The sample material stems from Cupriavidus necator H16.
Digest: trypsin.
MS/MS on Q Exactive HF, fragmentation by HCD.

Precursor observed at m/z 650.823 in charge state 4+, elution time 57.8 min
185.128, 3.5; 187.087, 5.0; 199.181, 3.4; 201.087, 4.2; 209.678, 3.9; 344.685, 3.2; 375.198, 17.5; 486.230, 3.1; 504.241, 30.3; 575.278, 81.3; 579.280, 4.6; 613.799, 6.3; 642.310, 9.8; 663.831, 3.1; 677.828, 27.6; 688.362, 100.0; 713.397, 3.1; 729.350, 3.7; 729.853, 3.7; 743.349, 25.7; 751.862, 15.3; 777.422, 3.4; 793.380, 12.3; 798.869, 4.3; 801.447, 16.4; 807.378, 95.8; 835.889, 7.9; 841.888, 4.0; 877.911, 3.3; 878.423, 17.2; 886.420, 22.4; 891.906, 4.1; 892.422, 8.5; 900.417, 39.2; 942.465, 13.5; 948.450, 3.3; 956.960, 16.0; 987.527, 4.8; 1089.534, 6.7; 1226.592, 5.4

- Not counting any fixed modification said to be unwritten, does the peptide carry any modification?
  No, there is none to report.

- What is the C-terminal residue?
  Residue: arginine (R).

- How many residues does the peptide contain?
  Residues: 22.

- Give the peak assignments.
  375.198 y_3+ | 504.241 y_4+ | 575.278 y_5+ | 688.362 y_6+ | 344.685 y_6++ | 801.447 y_7+ | 987.527 y_8+ | 713.397 b_6+ | 942.465 b_8+ | 1089.534 b_9+ | 1226.592 b_10+ | 613.799 b_10++ | 642.310 b_11++ | 677.828 b_12++ | 743.349 b_13++ | 807.378 b_14++ | 900.417 b_15++ | 956.960 b_16++ | 486.230 y_4-H2O+ | 878.423 y_15-H2O++ | 798.869 b_14-NH3++ | 891.906 b_15-NH3++ | 948.450 b_16-NH3++ | 185.128 int(LA) | 201.087 int(AE)

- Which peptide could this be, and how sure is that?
  LRDQTVNDFHGAMQWLLAEAER
Certainty: 0.99
Also possible: none

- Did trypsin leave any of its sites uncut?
  1, on the C-terminal side of R2.